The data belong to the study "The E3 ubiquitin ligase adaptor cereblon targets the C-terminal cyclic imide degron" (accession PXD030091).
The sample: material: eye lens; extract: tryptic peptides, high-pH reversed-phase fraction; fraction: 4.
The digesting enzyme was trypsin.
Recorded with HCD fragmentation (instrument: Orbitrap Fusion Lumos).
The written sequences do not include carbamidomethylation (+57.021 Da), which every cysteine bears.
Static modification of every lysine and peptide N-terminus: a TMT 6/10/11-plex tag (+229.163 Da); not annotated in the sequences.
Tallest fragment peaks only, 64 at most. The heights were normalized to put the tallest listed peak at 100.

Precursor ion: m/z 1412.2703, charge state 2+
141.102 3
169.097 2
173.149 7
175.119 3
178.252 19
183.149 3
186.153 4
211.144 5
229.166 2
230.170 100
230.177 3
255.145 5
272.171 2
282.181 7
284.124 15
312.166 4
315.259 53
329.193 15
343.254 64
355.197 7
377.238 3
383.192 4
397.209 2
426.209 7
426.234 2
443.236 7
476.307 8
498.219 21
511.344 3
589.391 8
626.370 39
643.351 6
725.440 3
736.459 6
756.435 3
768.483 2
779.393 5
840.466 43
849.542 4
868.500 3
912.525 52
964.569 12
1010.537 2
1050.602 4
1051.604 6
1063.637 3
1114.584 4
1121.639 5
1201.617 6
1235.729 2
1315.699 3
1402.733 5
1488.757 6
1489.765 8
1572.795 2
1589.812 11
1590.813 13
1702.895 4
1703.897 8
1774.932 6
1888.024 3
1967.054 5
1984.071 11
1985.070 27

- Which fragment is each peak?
  175.119	y1 +R
272.171	y2 +P
329.193	y3 +G
443.236	y4 +N
643.351	y6 +TV
756.435	y7 +L
912.525	y9 +GV
1114.584	y11 +SD
1201.617	y12 +S
1488.757	y15 +SSL
1589.812	y16 +T
1702.895	y17 +I
1984.071	y20 +PLA
343.254	b1 +I
511.344	b3 +PA
626.370	b4 +D
725.440	b5 +V
840.466	b6 +D
1050.602	b8 +PL
1121.639	b9 +A
255.145	y2-17
312.166	y3-17
426.209	y4-17
1572.795	y16-17
1967.054	y20-17
315.259	a1
141.102	PA-28 internal
169.097	PA internal
183.149	PL-28 internal
211.144	PL internal
282.181	PLA internal
284.124	PAD internal
383.192	PADV internal
397.209	DPLA internal
498.219	PADVD internal
230.170	tag ion
1489.765	y15 iso1
1590.813	y16 iso1

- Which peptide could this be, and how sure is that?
  IPADVDPLAITSSLSSDGVLTVNGPR
Estimated probability: 99%

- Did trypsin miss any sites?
  There are none.

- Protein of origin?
  Alpha-crystallin B chain (CRYAB, P02510, Bos taurus), residues 124 to 149.

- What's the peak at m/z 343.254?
  The signal at m/z 343.254 is annotated b1: the first residue (I), charge 1+.